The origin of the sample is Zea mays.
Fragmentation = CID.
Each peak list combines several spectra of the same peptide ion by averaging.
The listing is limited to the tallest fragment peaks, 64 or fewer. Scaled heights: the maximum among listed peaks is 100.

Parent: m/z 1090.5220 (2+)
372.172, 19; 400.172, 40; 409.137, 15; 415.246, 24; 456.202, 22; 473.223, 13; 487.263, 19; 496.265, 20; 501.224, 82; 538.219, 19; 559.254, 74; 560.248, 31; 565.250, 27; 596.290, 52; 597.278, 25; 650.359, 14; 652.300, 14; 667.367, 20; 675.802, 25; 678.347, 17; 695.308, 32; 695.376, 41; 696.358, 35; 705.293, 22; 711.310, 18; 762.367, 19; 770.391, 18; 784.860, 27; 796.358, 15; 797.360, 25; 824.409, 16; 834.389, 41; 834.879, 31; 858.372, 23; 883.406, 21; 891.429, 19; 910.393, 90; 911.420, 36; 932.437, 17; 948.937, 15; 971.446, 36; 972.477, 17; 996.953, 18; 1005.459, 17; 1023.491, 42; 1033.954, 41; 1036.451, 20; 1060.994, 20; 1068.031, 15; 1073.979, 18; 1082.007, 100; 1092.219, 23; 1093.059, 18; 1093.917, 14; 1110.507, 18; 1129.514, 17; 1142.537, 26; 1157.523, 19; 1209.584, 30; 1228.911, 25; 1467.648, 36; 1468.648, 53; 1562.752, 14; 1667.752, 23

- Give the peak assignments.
  b4 at 400.172, y4 at 501.224, b6-H2O at 596.290, b6-NH3 at 597.278, y6 at 695.308, b7-H2O at 695.376, b7-NH3 at 696.358, y7 at 796.358, b8-H2O at 824.409, y14 2+ at 834.389, y14 2+ M+1 at 834.879, y8 at 910.393, b9 at 971.446, y17-NH3 2+ at 996.953, y17 2+ at 1005.459, y9 at 1023.491, y18 2+ at 1033.954, p-NH3 2+ at 1082.007, b10 at 1157.523, y10 at 1209.584, y12 at 1467.648, b13-NH3 at 1468.648, y14 at 1667.752

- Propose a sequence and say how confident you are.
  LGNDITVEEWLNTHGPNDR
Match confidence: almost certain, 99%

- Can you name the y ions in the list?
  y4, y6, y7, y8, y9, y10, y12, y14, y17 and y18.

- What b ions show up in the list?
  b4, b9 and b10.

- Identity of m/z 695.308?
  m/z 695.308, ion y6, the last 6 residues (HGPNDR), charge 1+.